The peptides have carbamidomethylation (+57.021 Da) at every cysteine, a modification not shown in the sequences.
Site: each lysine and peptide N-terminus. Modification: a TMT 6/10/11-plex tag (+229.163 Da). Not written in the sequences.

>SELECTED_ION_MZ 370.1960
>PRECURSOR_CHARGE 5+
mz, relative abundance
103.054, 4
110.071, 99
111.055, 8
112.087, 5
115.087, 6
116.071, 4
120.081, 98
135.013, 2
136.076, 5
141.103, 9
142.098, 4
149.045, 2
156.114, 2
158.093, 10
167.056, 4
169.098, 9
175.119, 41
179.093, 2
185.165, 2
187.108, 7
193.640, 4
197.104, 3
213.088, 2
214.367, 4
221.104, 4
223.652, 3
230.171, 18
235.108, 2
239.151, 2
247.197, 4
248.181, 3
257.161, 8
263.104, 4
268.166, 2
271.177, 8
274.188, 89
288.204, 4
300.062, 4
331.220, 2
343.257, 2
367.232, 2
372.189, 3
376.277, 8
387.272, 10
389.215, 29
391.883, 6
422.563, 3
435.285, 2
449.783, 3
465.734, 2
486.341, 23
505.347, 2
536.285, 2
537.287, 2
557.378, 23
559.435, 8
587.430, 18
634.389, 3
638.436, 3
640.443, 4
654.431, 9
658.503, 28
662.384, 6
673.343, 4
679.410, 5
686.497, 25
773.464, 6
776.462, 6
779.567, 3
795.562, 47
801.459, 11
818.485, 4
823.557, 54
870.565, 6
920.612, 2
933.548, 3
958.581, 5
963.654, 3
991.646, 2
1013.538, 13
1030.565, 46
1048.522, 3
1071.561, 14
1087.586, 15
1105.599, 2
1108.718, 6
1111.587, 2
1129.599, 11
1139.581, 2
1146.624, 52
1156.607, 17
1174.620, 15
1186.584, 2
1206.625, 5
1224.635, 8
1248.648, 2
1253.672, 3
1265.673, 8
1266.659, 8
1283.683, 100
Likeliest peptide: RFERPDGSHFDVR (prob. 99%)
Elemental formula: C78[13C]4H124N25[15N]O23
Calculated mass: 1845.9437 Da
Explained intensity: 50%
Taxon: Homo sapiens
Peptide ends: one end was not made by the enzyme
Peak labels: {"imm(H)": 110.07, "imm(R-NH3)": 112.09, "imm(F)": 120.08, "y1-NH3": 158.09, "y1": 175.12, "b1++": 193.64, "int PD": 213.09, "intact tag": 230.17, "int FD-CO": 235.11, "y2-NH3": 257.16, "int FD": 263.10, "y2": 274.19, "y3-NH3": 372.19, "y3": 389.22, "a2": 505.35, "y4": 536.29, "a3": 634.39, "b3": 662.38, "y5": 673.34, "b4-NH3": 801.46, "b4": 818.49, "b6-NH3": 1013.54, "b6": 1030.57, "b7": 1087.59, "a8": 1146.62, "b8-H2O": 1156.61, "b8": 1174.62}

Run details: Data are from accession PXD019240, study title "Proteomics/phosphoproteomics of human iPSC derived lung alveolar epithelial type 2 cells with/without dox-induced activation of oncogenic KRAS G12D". Taxonomy: Homo sapiens. Sample conditions: strain: iPSC line with NKX2-1 GFP and SFTPC tdTomato reporters; material: iPSC-derived alveolar epithelial type 2 cells; genotype: doxycycline-inducible KRAS G12D in AAVS1; extract: whole proteome; tmt mix: doxycycline vs vehicle. Proteolytic enzyme: trypsin. The instrument used was Q Exactive HF-X. Peaks come from MaxQuant's processed lists, in which most multiply charged fragments are given as 1+.